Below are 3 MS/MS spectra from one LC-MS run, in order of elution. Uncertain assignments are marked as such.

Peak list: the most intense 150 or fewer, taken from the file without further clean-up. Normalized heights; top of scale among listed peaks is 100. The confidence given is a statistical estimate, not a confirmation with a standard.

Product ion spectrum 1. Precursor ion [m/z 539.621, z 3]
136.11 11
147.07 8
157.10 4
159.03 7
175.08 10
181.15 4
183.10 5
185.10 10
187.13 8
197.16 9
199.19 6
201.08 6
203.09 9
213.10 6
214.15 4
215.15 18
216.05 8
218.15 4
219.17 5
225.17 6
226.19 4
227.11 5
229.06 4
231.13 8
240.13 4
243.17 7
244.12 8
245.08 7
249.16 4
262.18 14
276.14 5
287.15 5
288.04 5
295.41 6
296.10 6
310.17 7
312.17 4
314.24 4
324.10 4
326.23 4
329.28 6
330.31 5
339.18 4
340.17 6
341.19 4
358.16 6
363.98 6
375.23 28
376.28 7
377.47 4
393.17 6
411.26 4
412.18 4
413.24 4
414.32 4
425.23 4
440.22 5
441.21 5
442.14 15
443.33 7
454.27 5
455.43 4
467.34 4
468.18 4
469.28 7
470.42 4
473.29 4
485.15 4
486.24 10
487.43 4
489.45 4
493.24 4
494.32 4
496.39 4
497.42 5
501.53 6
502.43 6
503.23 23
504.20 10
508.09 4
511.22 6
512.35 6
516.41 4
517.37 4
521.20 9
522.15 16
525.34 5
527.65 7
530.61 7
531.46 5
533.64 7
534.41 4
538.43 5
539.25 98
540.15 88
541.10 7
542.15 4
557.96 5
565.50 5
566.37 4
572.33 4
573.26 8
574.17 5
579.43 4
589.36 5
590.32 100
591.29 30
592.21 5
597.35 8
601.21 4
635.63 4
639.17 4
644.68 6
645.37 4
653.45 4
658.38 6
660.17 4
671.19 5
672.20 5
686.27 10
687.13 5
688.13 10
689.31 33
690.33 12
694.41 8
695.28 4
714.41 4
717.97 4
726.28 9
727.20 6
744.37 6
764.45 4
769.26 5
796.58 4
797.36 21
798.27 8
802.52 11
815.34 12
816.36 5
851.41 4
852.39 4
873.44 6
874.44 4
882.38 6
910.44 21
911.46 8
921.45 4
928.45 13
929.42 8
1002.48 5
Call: Q(+0.98)LDEKEALVSQLSR
Probability correct: 98%
Runners-up: none
Mods: deamidation on Q1
Calculated mass: 1615.8417 Da
Protein: Myosin-2 (MYH2, Q9UKX2)
Identified fragments: y1 (175.08), y2 (262.18), y3 (375.23), y4 (503.23), y5 (590.32), y6 (689.31), y7 (802.52), y12++ (688.13), b2 (243.17), b7 (815.34), b8 (928.45), y4-NH3 (486.24), y5-NH3 (573.26), b6-H2O (726.28), b7-H2O (797.36), b8-H2O (910.44), a2 (215.15), y3 M+1 (376.28), y4-NH3 M+1 (487.43), y5 M+1 (591.29), y6 M+1 (690.33), b7-H2O M+1 (798.27), b7 M+1 (816.36), b8-H2O M+1 (911.46), b8 M+1 (929.42)

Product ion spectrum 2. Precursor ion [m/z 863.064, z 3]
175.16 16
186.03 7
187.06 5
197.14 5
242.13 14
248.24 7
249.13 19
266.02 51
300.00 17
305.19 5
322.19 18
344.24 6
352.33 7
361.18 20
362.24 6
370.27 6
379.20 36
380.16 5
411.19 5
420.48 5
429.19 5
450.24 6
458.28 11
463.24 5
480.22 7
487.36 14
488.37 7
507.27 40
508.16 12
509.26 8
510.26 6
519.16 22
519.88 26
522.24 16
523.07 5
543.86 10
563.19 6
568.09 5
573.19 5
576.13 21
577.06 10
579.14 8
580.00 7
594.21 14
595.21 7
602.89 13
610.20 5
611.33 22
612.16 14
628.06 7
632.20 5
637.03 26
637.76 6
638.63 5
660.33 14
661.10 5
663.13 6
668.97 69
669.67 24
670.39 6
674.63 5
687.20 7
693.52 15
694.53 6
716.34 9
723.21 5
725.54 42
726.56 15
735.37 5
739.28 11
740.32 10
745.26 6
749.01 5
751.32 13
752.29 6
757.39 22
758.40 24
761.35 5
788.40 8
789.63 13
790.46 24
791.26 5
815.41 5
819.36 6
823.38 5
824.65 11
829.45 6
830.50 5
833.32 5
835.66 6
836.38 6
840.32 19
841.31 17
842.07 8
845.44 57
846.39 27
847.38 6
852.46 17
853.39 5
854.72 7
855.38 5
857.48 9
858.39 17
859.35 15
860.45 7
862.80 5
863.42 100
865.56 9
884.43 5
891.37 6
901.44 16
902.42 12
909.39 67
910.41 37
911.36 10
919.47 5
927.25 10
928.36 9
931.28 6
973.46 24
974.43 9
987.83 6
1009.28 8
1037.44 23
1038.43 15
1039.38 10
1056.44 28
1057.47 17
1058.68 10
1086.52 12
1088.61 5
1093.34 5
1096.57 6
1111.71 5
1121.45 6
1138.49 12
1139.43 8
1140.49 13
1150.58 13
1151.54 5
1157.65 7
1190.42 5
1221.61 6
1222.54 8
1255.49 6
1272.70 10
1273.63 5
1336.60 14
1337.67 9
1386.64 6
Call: HQIQSYTC(+47.98)EIDALKGTNDSLM(+15.99)R
Probability correct: 90%
Runners-up: none
Mods: trioxidation on C8 and oxidation on M21
Calculated mass: 2586.1690 Da
Protein: Desmin (DES, P17661)
Identified fragments: y1 (175.16), y2 (322.19), y4 (522.24), y6 (751.32), y7 (852.46), y8 (909.39), y9 (1037.44), y9++ (519.16), y10 (1150.58), y11 (1221.61), y11++ (611.33), y12 (1336.60), y12++ (668.97), y13++ (725.54), y15++ (865.56), b2 (266.02), b3 (379.20), b4 (507.27), b5 (594.21), b6 (757.39), b7 (858.39), b9 (1138.49), y2-NH3 (305.19), y8-H2O (891.37), b2-NH3 (249.13), b3-H2O (361.18), b9-NH3 (1121.45), b7-H2O or b14++ (840.32), b3 M+1 (380.16), b4 M+1 (508.16), y4 M+1 (523.07), b5 M+1 (595.21), y6 M+1 (752.29), y7 M+1 (853.39), y8 M+1 (910.41), y9 M+1 (1038.43), b9 M+1 (1139.43), y10 M+1 (1151.54), y12 M+1 (1337.67)

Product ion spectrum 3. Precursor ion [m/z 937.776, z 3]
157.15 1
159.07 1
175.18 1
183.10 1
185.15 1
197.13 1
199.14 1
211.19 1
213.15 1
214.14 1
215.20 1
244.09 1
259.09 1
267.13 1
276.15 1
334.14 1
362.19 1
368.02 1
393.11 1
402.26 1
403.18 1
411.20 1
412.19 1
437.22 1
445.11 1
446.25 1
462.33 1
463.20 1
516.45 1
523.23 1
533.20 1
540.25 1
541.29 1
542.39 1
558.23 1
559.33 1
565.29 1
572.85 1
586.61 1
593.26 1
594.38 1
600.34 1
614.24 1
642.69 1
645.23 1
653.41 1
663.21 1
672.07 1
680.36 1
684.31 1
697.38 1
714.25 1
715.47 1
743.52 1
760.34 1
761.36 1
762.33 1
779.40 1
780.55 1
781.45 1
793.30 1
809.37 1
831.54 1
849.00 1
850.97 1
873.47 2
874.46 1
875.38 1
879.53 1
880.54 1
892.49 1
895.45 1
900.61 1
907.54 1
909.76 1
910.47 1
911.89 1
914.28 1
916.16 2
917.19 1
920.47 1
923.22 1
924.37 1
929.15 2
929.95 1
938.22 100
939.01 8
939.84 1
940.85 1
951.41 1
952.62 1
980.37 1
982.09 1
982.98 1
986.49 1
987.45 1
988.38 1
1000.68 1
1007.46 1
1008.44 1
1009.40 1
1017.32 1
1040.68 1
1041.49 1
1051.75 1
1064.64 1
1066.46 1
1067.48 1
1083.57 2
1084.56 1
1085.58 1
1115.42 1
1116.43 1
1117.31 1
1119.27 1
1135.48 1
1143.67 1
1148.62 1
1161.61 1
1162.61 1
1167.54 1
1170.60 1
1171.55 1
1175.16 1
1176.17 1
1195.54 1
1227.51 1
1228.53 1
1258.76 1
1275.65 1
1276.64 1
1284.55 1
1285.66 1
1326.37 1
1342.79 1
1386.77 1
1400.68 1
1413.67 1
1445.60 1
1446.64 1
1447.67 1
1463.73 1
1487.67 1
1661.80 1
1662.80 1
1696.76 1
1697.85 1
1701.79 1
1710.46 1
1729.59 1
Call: (+27.99)-DSMTISWHEPLSDGGSPILGYHVER
Probability correct: 40%
Runners-up: DSMT(+27.99)ISWHEPLSDGGSPILGYHVER (prob. 25%); DS(+27.99)MTISWHEPLSDGGSPILGYHVER (prob. 10%)
The site of the modification is ambiguous.
Identified fragments under the best match: y1 (175.18), y3 (403.18), y4 (540.25), y6 (760.34), y7 (873.47), y8 (986.49), y9 (1083.57), y9++ (542.39), y10 (1170.60), y11 (1227.51), y16 (1696.76), y16++ (849.00), y18++ (982.09), y21++ (1175.16), b4 (463.20), b6 (663.21), b9 (1115.42), y4-NH3 (523.23), b4-H2O (445.11), b6-H2O (645.23), Imm-W (159.07), b4-H2O M+1 (446.25), y7 M+1 (874.46), y8 M+1 (987.45), y9 M+1 (1084.56), b9 M+1 (1116.43), y10 M+1 (1171.55), y16 M+1 (1697.85)

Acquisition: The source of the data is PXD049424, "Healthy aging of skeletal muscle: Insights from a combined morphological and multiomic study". Species of origin: Homo sapiens. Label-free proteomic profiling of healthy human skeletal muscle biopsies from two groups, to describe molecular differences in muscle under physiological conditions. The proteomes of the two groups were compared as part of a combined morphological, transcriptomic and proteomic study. Conditions of this sample: material: skeletal muscle biopsy; clinical group: healthy (no neuromuscular disorder); extract: whole tissue protein lysate, tryptic digest. The peptides come from proteins digested with trypsin. Precursors were fragmented using HCD; instrument: Orbitrap Fusion Lumos. Fragments were measured at unit resolution, so match them within 0.5 m/z.